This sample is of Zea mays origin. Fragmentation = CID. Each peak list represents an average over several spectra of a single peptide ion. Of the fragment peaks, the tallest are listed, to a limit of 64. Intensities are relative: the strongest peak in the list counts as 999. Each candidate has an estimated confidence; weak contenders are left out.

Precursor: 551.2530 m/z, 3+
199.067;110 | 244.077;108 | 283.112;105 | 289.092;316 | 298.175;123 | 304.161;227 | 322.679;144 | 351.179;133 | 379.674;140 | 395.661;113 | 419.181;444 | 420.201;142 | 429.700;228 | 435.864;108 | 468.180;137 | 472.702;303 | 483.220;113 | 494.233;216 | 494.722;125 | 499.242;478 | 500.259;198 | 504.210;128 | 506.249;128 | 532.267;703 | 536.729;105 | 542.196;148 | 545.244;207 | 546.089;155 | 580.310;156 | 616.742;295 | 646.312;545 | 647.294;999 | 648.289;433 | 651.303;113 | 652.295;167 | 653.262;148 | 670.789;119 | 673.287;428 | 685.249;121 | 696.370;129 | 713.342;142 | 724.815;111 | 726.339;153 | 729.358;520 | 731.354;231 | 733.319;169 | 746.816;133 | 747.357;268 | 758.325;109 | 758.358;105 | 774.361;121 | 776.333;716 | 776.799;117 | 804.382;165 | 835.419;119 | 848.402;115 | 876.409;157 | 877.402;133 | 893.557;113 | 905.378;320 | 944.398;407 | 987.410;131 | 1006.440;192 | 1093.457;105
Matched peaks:
| m/z | ion |
|---|---|
| 304.16 | y2 +ER |
| 419.18 | y3 +D |
| 532.27 | y4 +L |
| 647.29 | y5 +D |
| 776.33 | y6 +E |
| 905.38 | y7 +E |
| 1006.44 | y8 +T |
| 499.24 | b5 |
| 646.31 | b6 +F |
| 747.36 | b7 +T |
| 876.41 | b8 +E |
| 758.33 | y6-H2O |
| 379.67 | y6-H2O++ |
| 729.36 | b7-H2O |
| 429.70 | b8-H2O++ |
| 987.41 | b9-H2O |
| 494.72 | b9-NH3++ |
| 848.40 | a8 |
| 545.24 | p-H2O+++ |
| 648.29 | y5 iso1 |
| 877.40 | b8 iso1 |
Top candidate: KDPSAFTEEDLDER
ID confidence: very strong
Calculated mass: 1650.7373 Da | Matched intensity: 51% | Cleavages seen: 8 of 13 | Order not shown by the fragments: K1-A5, E13-R14